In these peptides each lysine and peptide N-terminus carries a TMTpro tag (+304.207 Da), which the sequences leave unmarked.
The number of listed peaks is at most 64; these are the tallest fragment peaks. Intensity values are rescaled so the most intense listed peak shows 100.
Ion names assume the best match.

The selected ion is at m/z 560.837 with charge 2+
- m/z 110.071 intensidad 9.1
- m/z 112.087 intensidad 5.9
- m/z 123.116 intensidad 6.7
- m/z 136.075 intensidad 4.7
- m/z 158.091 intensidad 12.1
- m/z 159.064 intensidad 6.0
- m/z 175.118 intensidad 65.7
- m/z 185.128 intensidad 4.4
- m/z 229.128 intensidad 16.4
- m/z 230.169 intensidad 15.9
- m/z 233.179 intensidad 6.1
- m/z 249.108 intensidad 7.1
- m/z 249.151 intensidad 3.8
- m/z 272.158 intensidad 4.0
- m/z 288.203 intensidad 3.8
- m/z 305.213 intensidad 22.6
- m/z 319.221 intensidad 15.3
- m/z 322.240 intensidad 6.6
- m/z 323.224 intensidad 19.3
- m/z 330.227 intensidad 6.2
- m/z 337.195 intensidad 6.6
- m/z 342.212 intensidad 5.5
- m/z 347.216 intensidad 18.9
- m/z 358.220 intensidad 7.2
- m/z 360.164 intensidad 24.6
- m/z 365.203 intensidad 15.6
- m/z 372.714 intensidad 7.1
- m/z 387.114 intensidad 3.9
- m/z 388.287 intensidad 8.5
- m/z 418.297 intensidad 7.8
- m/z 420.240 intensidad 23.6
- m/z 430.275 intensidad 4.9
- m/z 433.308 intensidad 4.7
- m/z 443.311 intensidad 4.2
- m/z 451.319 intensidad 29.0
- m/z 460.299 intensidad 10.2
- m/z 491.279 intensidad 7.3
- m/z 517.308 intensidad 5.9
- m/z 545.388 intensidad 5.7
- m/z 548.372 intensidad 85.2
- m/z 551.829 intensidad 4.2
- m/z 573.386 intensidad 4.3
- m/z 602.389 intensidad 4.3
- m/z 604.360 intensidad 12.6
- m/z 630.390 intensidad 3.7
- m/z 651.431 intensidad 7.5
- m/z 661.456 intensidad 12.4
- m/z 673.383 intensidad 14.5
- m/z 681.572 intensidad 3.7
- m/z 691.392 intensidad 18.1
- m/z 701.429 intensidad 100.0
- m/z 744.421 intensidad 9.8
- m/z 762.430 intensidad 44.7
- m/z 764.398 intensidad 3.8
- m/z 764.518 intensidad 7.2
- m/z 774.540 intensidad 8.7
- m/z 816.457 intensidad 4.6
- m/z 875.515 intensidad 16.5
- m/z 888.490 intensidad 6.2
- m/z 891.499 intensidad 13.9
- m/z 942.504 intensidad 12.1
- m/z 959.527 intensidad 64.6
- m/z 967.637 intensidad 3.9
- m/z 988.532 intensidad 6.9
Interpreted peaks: 701.429 (y7) | 175.118 (y1) | 762.430 (b5) | 420.240 (b1) | 305.213 (tag ion) | 691.392 (b4) | 875.515 (b6) | 229.128 (y2-NH3) | 673.383 (b4-H2O) | 604.360 (b3) | 158.091 (y1-NH3) | 744.421 (b5-H2O) | 491.279 (b2) | 112.087 (immonium R-NH3) | 517.308 (y5) | 342.212 (y3-NH3) | 430.275 (y4) | 551.829 (precursor-H2O++) | 272.158 (int(ALS)) | 630.390 (y6)
Peptide matches:
- DALSALAR (confidence 99%)
Formula: C42[13C]7H86N12[15N]2O15
Calculated mass: 1119.6573 Da
Explained intensity: 43%
Cleavages seen: 7 of 7
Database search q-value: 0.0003
Neutral mass: 1119.659 Da
Residues whose order the peaks leave open: none

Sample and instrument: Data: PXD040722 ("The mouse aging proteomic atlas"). Sample: Mus musculus. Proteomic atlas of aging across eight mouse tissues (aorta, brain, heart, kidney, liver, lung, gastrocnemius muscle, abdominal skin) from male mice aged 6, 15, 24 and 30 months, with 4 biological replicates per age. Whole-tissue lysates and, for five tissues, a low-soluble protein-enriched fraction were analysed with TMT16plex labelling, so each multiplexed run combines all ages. Experimental condition: strain: C57BL/6J; genotype: wild type; mixed in run: ages 6, 15, 24 and 30 months. The digestion used trypsin. MS instrument: Orbitrap Fusion Lumos.